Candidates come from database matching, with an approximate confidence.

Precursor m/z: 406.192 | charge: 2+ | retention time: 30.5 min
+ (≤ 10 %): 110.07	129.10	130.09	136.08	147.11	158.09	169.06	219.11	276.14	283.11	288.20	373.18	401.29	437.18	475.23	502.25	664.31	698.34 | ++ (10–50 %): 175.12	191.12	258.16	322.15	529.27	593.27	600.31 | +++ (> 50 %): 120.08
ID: FAGVDM[+15.9949]R - almost certain
Chemical formula: C34H54N10O11S
Theoretical neutral mass: 810.3694 Da
Measured neutral mass: 810.369 Da
Peak labels: imm(F) = 120.08 | y1-NH3 = 158.09 | y1 = 175.12 | a2 = 191.12 | b2 = 219.11 | y2-CH4SO = 258.16 | b3 = 276.14 | y2 = 322.15 | y3-CH4SO = 373.18 | y3 = 437.18 | y5-CH4SO = 529.27 | y5 = 593.27 | y6-CH4SO = 600.31 | y6 = 664.31

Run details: The sample was taken from Solanum lycopersicum. Recorded for this sample: strain: Micro-Tom; material: stamens from 10 mm floral buds. For digestion, trypsin was used. MS instrument: Q Exactive.